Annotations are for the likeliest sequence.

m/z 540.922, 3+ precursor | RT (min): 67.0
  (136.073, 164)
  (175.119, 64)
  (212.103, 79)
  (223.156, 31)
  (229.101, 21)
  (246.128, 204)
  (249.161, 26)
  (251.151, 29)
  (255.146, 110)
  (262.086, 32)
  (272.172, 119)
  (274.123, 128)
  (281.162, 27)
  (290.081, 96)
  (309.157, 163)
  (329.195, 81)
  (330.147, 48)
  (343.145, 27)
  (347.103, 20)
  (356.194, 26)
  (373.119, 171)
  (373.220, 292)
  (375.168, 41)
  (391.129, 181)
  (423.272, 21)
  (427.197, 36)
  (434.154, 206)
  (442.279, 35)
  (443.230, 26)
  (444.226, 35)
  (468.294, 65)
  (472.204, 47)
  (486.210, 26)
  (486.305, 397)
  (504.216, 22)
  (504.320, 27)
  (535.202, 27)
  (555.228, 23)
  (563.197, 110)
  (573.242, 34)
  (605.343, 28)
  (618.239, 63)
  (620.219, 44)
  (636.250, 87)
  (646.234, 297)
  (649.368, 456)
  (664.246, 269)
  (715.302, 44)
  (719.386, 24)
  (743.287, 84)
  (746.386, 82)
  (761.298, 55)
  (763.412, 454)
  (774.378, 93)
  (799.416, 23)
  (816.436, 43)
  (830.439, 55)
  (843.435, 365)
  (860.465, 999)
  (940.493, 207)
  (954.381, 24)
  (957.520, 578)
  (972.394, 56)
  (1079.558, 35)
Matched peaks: 175.119 (y1 +R) | 272.172 (y2 +P) | 373.220 (y3 +T) | 486.305 (y4 +L) | 649.368 (y5 +Y) | 763.412 (y6 +N) | 860.465 (y7 +P) | 957.520 (y8 +P) | 274.123 (b2 +C[Carbamidomethyl]L) | 434.154 (b3 +C[Carbamidomethyl]) | 563.197 (b4 +E) | 664.246 (b5 +T) | 761.298 (b6 +P) | 972.394 (b8 +PN) | 255.146 (y2-NH3) | 356.194 (y3-NH3) | 468.294 (y4-H2O) | 746.386 (y6-NH3) | 843.435 (y7-NH3) | 940.493 (y8-NH3) | 646.234 (b5-H2O) | 743.287 (b6-H2O) | 954.381 (b8-H2O) | 246.128 (a2) | 535.202 (a4) | 636.250 (a5) | 212.103 (internal PN) | 262.086 (internal C[Carbamidomethyl]E-CO) | 290.081 (internal C[Carbamidomethyl]E) | 309.157 (internal PPN) | 373.119 (internal C[Carbamidomethyl]ET-H2O) | 375.168 (internal PNY) | 391.129 (internal C[Carbamidomethyl]ET) | 504.216 (internal LC[Carbamidomethyl]ET)
Rank 1: C[Carbamidomethyl]LC[Carbamidomethyl]ETPPNYLTPR (99%)
Molecular formula: C69H109N19O22S2 | Calculated mass: 1619.7436 Da | Matched intensity: 84% | Protein match: Cytosol aminopeptidase (g.23098, A0A1B6G7K8) | Protein positions: 192-204

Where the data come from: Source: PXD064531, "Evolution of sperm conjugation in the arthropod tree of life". Digestion protease: trypsin. For these measurements the instrument was Orbitrap Fusion Lumos.